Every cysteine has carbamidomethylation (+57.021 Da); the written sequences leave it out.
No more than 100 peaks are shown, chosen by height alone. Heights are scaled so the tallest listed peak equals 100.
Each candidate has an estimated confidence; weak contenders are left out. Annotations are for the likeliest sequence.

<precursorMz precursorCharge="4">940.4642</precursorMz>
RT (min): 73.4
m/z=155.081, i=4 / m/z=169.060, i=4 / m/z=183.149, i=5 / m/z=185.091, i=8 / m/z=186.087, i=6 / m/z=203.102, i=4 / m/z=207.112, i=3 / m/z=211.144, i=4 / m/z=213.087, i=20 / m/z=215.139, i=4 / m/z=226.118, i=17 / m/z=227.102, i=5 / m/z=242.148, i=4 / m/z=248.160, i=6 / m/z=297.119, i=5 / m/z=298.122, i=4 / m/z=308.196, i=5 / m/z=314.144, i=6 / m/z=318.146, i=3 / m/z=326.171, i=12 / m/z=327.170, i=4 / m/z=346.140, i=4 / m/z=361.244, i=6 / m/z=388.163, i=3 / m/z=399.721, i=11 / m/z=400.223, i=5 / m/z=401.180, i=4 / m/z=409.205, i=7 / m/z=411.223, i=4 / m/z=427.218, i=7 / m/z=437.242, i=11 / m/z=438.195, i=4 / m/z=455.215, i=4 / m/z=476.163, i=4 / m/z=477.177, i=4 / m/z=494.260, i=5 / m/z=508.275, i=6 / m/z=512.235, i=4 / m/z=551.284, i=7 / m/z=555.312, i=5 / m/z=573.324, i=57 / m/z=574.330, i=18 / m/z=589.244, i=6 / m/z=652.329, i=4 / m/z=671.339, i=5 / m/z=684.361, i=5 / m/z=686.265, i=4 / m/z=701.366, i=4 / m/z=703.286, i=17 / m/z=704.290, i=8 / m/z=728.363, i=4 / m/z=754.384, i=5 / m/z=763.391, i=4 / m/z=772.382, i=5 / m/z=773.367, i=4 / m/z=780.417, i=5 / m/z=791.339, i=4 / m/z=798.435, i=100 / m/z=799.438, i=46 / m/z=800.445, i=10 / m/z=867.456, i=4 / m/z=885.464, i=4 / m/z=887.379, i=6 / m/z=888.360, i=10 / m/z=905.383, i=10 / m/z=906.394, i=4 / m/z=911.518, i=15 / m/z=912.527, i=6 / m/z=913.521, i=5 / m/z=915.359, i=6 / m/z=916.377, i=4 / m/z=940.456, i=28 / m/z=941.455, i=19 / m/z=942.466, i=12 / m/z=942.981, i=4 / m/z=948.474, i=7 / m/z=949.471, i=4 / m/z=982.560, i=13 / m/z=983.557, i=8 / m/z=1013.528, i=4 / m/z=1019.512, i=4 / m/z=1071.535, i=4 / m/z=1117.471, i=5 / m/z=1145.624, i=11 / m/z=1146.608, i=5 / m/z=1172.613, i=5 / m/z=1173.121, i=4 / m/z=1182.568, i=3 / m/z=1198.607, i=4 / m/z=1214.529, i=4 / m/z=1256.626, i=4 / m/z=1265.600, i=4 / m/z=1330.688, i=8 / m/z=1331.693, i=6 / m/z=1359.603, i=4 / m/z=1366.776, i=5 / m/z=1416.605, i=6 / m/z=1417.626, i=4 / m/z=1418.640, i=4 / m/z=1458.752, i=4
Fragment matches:
248.160  y2 +TK
361.244  y3 +L
573.324  y5 +PD
798.435  y7 +PQ
399.721  y7++
911.518  y8 +I
982.560  y9 +A
1145.624  y10 +Y
1330.688  y12 +GQ
1458.752  y13 +Q
203.102  b2 +TT
791.339  b7
905.383  b8 +N
1117.471  b10 +PD
1359.603  b12 +LE
1416.605  b13 +G
555.312  y5-H2O
684.361  y6-NH3
780.417  y7-H2O
1256.626  y23-NH3++
185.091  b2-H2O
887.379  b8-H2O
888.360  b8-NH3
940.456  p++++
155.081  internal-GP
183.149  internal-PL-CO
186.087  internal-QG
211.144  internal-PL
213.087  internal-PD
215.139  internal-TI
226.118  internal-PQ
242.148  internal-IQ
308.196  internal-PPL
314.144  internal-QGQ
326.171  internal-PDL
388.163  internal-CLN
411.223  internal-PLEA
427.218  internal-PDLT
438.195  internal-PQPD
455.215  internal-PDLE
476.163  internal-PSMC
508.275  internal-PPLEA
512.235  internal-PDLEG
551.284  internal-PQPDL
589.244  internal-PSMCL
652.329  internal-PQPDLT
671.339  internal-PPLEAY
703.286  internal-PSMCLN
400.223  y7++ isotope
574.330  y5 isotope
704.290  internal-PSMCLN isotope
799.438  y7 isotope
800.445  y7 2nd isotope
906.394  b8 isotope
912.527  y8 isotope
983.557  y9 isotope
1331.693  y12 isotope
Best candidate: TTPSMCLNPDLEGPPLEAYTIQGQYAIPQPDLTK
ID confidence: high
Mods: only the fixed ones
Molecular formula: C166H260N40O55S2
Calculated monoisotopic mass: 3757.8219 Da
Error: +1.5 ppm
Bond coverage: 15 of 33
Source protein: Poly(rC)-binding protein 2 (PCBP2, Q15366)
Species: Homo sapiens
Measured neutral mass: 3757.828 Da
Order not fixed by the main ion series: P3-L7, P9-D10, L11-E12, P14-I21, G23-Q24, P28-Q29, P30-D31, T33-K34

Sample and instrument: The sample was taken from Homo sapiens. Conditions of this sample: strain: HEK-293; material: cells; method: Q Exactive shotgun LC-MS/MS. Precursors were fragmented using HCD.